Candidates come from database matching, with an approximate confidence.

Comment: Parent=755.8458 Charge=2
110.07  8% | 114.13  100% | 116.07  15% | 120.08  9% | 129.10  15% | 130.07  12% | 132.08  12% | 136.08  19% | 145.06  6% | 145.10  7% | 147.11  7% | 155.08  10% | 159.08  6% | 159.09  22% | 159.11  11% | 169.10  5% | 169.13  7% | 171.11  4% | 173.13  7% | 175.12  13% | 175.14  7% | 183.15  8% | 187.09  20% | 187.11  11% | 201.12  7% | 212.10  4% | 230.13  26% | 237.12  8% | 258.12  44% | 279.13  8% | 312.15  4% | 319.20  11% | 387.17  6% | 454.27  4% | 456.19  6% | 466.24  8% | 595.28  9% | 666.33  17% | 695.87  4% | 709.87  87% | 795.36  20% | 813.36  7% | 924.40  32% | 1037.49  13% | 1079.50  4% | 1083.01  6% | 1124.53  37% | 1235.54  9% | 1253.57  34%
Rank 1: AWESLEEAEYQR
Reliability: almost certain, 99%
Mass error: +2.3 ppm
Bonds covered: 9 of 11
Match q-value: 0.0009
From protein: Spectrin beta chain, erythrocytic (Sptb, P15508)
Taxon: Mus musculus
Measured neutral mass: 1509.677 Da
Order not fixed by the main ion series: A1-W2, Y10-Q11
Fragment annotation: 136.08 (immonium Y) | 159.09 (immonium W) | 173.13 (internal-SL-CO) | 175.12 (y1) | 201.12 (internal-SL) | 230.13 (a2) | 258.12 (b2) | 387.17 (b3) | 456.19 (b4-H2O) | 466.24 (y3) | 595.28 (y4) | 666.33 (y5) | 795.36 (y6) | 924.40 (y7) | 1037.49 (y8) | 1124.53 (y9) | 1235.54 (y10-H2O) | 1253.57 (y10)

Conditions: The specimen is from Mus musculus. Experimental condition: material: brain. Cleavage enzyme: trypsin. Data were collected on Q Exactive.